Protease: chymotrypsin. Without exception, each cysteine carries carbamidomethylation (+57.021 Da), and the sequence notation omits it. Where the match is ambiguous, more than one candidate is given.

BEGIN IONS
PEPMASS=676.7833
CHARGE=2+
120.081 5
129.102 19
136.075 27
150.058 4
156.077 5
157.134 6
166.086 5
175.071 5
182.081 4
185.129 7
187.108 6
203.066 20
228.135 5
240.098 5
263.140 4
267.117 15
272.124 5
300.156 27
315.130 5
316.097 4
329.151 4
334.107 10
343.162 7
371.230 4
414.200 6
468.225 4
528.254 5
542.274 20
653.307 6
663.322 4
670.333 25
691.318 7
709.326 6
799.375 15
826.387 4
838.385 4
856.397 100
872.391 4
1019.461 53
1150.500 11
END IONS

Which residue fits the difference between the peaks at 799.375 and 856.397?
Taking the difference yields 57.022, in agreement with glycine (G), residue mass 57.021.

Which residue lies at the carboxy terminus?
Phenylalanine [F].

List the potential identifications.
SDMYGEQGRYF [firm, 99%]

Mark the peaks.
166.086: y1 +F, 329.151: y2 +Y, 542.274: y4 +GR, 670.333: y5 +Q, 799.375: y6 +E, 856.397: y7 +G, 1019.461: y8 +Y, 1150.500: y9 +M, 203.066: b2 +SD, 334.107: b3 +M, 468.225: y3-NH3, 653.307: y5-NH3, 838.385: y7-H2O, 316.097: b3-H2O, 175.071: a2, 315.130: internal-GEQ, 120.081: imm. F, 136.075: imm. Y

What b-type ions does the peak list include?
b2 and b3.

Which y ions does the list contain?
y1, y2, y4, y5, y6, y7, y8 and y9.

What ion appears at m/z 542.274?
Peak m/z 542.274 -> y4: the last 4 residues (GRYF), charge 1+.

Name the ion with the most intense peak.
That peak, m/z 856.397, is y7: the last 7 residues (GEQGRYF), charge 1+.